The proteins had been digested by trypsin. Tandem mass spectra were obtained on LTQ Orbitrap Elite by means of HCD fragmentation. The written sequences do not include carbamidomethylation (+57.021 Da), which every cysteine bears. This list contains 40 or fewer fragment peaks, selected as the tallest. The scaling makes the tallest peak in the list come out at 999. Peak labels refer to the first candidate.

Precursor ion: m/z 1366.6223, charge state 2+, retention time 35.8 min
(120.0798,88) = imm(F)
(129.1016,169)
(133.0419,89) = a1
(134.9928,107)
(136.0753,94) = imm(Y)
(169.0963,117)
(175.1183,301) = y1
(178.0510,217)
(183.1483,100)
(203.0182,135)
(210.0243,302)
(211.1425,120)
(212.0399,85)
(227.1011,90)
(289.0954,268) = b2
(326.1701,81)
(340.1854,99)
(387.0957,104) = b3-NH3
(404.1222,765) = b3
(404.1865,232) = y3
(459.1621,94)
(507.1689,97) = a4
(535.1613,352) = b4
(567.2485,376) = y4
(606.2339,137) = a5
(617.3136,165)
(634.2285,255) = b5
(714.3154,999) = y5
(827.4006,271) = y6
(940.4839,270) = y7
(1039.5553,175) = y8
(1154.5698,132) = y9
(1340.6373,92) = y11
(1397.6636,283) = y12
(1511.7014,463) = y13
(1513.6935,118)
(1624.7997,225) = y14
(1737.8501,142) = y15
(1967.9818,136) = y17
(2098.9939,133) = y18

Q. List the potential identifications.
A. CQDMVMTELINGGEDVLIFYNDR [99%]

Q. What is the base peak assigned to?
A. m/z 714.3154 is due to y5, that is, the last 5 residues (FYNDR), charge 1+.

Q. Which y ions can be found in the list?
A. y1, y3, y4, y5, y6, y7, y8, y9, y11, y12, y13, y14, y15, y17 and y18.

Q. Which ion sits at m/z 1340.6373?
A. m/z 1340.6373 = y11; the last 11 residues (GEDVLIFYNDR), charge 1+.

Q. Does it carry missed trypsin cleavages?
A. None.